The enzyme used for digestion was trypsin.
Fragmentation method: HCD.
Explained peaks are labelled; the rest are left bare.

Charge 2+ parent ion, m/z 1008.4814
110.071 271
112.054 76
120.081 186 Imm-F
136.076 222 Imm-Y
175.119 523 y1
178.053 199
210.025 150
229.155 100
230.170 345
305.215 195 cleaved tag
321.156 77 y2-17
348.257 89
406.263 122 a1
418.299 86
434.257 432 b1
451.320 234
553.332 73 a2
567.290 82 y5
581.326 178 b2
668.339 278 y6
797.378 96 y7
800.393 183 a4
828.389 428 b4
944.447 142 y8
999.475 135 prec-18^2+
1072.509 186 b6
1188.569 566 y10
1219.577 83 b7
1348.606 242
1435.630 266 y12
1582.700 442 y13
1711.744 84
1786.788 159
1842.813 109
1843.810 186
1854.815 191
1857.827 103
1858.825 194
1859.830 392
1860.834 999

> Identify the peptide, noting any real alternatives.
1) (+304.21)-EFSC(+57.02)PFFETSAAYR	0.99

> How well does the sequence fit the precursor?
The m/z calculates to 1008.4783, so the error is +3.1 ppm.